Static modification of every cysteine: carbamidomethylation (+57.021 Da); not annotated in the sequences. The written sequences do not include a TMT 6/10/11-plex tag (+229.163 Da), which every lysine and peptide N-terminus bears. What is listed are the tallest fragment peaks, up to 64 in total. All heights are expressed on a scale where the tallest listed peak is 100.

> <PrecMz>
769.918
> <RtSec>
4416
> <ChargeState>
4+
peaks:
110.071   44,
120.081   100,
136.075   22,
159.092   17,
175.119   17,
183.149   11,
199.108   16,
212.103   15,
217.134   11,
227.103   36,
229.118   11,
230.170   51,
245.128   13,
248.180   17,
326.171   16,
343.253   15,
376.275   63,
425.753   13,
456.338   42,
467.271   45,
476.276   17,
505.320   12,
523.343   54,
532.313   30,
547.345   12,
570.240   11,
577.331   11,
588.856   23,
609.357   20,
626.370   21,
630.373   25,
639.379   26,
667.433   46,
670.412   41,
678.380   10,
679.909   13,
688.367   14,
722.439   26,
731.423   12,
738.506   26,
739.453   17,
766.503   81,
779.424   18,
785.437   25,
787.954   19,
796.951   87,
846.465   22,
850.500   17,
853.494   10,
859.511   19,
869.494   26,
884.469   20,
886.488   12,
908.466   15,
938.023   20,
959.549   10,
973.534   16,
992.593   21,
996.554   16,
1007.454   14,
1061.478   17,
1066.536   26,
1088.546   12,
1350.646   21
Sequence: NRLEHLAITVTDLFSAGTETTSTTLR
How sure: 90%
Formula: C130[13C]4H223N36[15N]O45
Calculated monoisotopic mass: 3075.6403 Da
Share of listed intensity explained: 32%
Cleavages seen: 11 of 25
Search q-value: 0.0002
Order not fixed by the main ion series: N1-A7, V10-D12, F14-A16, G17-T18, S22-L25
Assigned peaks: y1 175.119, y5 577.331, y6 678.380, y7 779.424, y8 908.466, y10 1066.536, b7^2+ 532.313, b8^2+ 588.856, b9^2+ 639.379, b12^2+ 796.951, b13^2+ 853.494, b9-H2O^2+ 630.373, b10-H2O^2+ 679.909, imm(H) 110.071, imm(F) 120.081, tag ion 230.170

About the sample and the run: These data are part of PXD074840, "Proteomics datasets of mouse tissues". Origin (species): Mus musculus. Sample details: strain: C57BL/6N; sex: male and female mixed in TMT set. Proteolysis was carried out with trypsin. The peptide ions were fragmented by HCD; the mass spectrometer was Orbitrap Exploris 240.